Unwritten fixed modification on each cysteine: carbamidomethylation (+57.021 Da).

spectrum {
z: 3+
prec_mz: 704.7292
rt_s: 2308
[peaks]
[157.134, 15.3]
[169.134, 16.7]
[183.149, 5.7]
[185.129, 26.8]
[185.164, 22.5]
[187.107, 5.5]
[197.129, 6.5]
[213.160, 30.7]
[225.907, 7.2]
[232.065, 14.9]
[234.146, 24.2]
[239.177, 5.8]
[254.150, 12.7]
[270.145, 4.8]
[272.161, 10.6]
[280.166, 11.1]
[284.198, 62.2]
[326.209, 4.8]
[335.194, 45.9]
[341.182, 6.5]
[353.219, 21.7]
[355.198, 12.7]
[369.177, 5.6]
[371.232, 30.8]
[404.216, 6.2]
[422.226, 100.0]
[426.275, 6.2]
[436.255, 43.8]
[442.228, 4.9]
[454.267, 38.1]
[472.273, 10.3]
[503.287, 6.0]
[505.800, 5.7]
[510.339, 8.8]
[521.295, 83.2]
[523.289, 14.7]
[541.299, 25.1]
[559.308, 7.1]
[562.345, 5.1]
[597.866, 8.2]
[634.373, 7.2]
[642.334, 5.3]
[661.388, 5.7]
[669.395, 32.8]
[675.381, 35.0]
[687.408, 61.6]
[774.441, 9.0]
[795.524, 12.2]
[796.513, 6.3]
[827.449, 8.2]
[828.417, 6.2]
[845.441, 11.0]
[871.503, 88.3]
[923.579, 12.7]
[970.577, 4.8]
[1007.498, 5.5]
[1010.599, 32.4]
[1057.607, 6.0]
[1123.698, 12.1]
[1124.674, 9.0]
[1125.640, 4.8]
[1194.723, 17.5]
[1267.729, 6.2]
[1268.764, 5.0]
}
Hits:
* GLTVTSTNAPISVPVGTATLGR, probability 90%
Modified residues: none | Elemental formula: C91H158N26O31 | Calculated mass: 2111.1586 Da | Error: +3.4 ppm | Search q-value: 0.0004 | Neutral mass: 2111.166 Da
Labelled peaks: 254.150 = b3-H2O | 272.161 = b3 | 353.219 = b4-H2O | 355.198 = internal PVGT | 371.232 = b4 | 436.255 = y9^2+ | 454.267 = b5-H2O | 472.273 = b5 | 541.299 = b6-H2O | 559.308 = b6 | 634.373 = y13^2+ | 642.334 = b7-H2O | 661.388 = y14-NH3^2+ | 675.381 = y7 | 774.441 = y8 | 828.417 = b9-NH3 | 845.441 = b9 | 871.503 = y9 | 970.577 = y10 | 1057.607 = y11 | 1267.729 = y13
Looks chimeric with: VLALSQATIHLLK, 2+, precursor 703.94. Ions: 213.160 = b2 | 284.198 = b3 | 510.339 = y4 | 1010.599 = y9 | 1194.723 = y11

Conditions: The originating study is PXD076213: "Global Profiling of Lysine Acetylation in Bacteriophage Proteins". The proteins were cleaved with trypsin. Recorded with HCD fragmentation (instrument: Q Exactive HF).